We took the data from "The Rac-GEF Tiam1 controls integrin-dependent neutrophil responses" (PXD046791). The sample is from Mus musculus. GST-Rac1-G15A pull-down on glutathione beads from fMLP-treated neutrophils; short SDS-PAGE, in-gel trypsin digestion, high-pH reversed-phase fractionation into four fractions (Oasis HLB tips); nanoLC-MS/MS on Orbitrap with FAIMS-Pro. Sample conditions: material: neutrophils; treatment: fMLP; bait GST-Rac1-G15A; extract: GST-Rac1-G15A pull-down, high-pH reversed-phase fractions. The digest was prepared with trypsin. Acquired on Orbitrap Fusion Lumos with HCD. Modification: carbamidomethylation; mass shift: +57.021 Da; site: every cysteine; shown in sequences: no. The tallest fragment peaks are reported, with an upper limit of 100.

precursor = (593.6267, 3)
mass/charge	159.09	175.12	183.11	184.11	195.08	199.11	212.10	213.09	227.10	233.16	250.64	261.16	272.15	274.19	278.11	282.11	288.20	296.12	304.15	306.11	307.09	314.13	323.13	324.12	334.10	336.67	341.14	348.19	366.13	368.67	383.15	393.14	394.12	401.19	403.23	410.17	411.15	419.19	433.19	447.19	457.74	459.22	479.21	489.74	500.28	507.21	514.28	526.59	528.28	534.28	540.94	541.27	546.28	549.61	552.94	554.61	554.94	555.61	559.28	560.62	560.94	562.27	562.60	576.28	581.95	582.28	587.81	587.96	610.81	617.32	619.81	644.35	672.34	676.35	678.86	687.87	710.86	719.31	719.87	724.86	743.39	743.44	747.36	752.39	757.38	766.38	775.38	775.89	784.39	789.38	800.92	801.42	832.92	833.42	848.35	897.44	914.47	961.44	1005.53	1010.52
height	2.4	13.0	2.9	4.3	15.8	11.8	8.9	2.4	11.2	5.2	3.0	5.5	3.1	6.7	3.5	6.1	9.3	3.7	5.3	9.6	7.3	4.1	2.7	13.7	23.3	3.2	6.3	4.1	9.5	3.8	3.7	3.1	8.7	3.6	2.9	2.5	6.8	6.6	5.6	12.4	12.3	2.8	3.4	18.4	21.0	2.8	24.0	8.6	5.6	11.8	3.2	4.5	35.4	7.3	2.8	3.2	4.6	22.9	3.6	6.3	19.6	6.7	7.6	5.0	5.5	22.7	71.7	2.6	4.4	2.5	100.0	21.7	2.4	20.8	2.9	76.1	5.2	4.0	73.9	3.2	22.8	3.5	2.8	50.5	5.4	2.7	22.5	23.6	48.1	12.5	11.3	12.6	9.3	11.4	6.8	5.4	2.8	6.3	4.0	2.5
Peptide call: NPESLFLLEEM[+15.9949]RER, confident, 99%
Calculated monoisotopic mass: 1777.8669 Da; Error: -4.8 ppm; Explained intensity: 70%; Taxon: Mus musculus
What each peak is: 175.12 y1 | 184.11 a2 | 195.08 b2-NH3 | 199.11 internal-PE-CO | 212.10 b2 | 227.10 internal-PE | 233.16 internal-LF-CO | 261.16 internal-LF | 272.15 y4-CH4SO²⁺ | 296.12 internal-PES-H2O | 304.15 y4²⁺ | 314.13 internal-PES | 323.13 b3-H2O | 324.12 b3-NH3 | 336.67 y5-CH4SO²⁺ | 341.14 b3 | 348.19 internal-SLF | 368.67 y5²⁺ | 401.19 y6-CH4SO²⁺ | 410.17 b4-H2O | 411.15 b4-NH3 | 433.19 y6²⁺ | 457.74 y7-CH4SO²⁺ | 489.74 y7²⁺ | 514.28 y8-CH4SO²⁺ | 546.28 y8²⁺ | 555.61 y13³⁺ | 587.81 y9-CH4SO²⁺ | 610.81 y9-H2O²⁺ | 619.81 y9²⁺ | 644.35 y10-CH4SO²⁺ | 672.34 y5-CH4SO | 676.35 y10²⁺ | 687.87 y11-CH4SO²⁺ | 710.86 y11-H2O²⁺ | 719.31 y5-NH3 | 719.87 y11²⁺ | 752.39 y12-CH4SO²⁺ | 775.38 y12-H2O²⁺ | 775.89 y12-H2O²⁺ M+1 | 784.39 y12²⁺ | 800.92 y13-CH4SO²⁺ | 801.42 b7 | 832.92 y13²⁺ | 833.42 y13²⁺ M+1 | 848.35 y6-NH3 | 914.47 y7-CH4SO | 961.44 y7-NH3